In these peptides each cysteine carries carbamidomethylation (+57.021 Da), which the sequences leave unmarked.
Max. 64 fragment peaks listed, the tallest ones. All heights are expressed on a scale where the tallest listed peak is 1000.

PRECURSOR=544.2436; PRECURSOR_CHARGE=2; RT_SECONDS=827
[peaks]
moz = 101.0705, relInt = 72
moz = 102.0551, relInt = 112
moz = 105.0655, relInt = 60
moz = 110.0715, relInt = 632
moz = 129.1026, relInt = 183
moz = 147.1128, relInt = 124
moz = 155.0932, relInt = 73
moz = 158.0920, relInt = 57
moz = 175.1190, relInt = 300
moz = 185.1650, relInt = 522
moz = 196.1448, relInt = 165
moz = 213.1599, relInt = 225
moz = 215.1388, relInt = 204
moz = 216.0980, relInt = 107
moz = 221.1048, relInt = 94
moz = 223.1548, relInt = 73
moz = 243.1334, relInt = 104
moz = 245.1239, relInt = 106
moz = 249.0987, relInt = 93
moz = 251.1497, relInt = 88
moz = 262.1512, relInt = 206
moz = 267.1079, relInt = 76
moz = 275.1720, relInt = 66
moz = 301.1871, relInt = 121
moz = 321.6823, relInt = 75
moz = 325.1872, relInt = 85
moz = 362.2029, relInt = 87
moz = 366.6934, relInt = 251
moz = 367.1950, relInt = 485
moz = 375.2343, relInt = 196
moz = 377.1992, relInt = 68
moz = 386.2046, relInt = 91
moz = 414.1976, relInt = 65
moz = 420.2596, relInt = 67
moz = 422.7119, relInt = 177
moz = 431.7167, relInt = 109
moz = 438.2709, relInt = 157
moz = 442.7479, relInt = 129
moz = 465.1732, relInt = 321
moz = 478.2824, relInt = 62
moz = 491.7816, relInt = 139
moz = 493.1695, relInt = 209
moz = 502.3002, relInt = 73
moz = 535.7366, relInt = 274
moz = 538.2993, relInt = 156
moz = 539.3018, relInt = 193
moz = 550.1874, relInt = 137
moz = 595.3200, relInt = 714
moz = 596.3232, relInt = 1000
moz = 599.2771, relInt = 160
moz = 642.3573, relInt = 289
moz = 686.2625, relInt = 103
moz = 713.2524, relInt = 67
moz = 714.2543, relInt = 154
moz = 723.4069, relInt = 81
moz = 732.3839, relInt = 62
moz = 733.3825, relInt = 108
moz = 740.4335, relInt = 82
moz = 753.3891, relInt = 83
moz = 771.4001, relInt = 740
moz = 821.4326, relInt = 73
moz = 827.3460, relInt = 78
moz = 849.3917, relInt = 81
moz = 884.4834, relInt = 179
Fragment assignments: 175.1190 = y1, 262.1512 = y2, 375.2343 = y3, 538.2993 = y4, 595.3200 = y5, 732.3839 = y6, 366.6934 = y6^2, 493.1695 = b4, 550.1874 = b5, 713.2524 = b6, 158.0920 = y1-17, 245.1239 = y2-17, 465.1732 = a4, 535.7366 = precursor-17^2, 101.0705 = immonium Q, 102.0551 = immonium E, 110.0715 = immonium H
Call: [-17.0265]-QDEHGYISR (99%)
Mods: cyclisation to pyroglutamate on the N-terminus; Formula: C46H66N14O17; Theoretical neutral mass: 1086.4730 Da; Bonds covered: 6 of 8; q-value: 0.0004; Protein: Heat shock protein beta-1 (HSPB1, P04792); Organism: Homo sapiens; Measured neutral mass: 1086.473 Da; Order taken from the database: Q1-E3

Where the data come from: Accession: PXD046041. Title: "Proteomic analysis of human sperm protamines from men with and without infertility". The sample originates from Homo sapiens. The peptides come from proteins digested with trypsin. The instrument was Orbitrap Fusion Lumos.